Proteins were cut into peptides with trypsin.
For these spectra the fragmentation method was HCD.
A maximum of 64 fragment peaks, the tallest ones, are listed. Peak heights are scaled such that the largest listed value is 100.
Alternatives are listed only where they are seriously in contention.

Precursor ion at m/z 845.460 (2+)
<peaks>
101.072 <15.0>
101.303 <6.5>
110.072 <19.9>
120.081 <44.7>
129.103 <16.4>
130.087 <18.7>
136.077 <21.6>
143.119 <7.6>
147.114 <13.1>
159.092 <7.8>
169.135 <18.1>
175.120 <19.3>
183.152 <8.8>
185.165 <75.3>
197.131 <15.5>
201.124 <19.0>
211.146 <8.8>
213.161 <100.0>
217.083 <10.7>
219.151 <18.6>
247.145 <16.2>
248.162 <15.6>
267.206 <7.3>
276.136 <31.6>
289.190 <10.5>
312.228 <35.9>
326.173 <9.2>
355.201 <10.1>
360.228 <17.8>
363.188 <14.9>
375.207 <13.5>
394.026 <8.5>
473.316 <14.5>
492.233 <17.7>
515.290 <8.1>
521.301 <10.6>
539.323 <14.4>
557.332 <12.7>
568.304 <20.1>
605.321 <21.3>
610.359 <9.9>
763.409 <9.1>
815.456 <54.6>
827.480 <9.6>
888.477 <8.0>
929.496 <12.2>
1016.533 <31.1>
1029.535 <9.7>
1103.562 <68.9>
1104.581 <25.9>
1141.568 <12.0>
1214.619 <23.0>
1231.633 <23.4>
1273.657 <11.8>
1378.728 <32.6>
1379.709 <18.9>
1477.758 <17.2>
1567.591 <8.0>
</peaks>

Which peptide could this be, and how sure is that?
IVVFQSSNPLLEDTK
Assignment confidence: 99%
Lower-ranked matches: nothing close

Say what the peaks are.
y1 (147.11), y2 (248.16), y3 (363.19), y4 (492.23), y5 (605.32), y7 (815.46), y8 (929.50), y9 (1016.53), y10 (1103.56), y11 (1231.63), y13 (1477.76), b2 (213.16), b3 (312.23), y1-H2O (129.10), y1-NH3 (130.09), a2 (185.17), internal PL-CO (183.15), internal PL (211.15), internal DT (217.08), internal VF-CO (219.15), internal VF (247.15), internal FQ (276.14), internal VFQ (375.21), internal PLLED (568.30), imm(Q) (101.07), imm(F) (120.08)

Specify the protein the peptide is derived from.
MIOREX complex component 4 (MRX4, Q12467), residues 377 to 391.

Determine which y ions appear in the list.
y1, y2, y3, y4, y5, y7, y8, y9, y10, y11 and y13.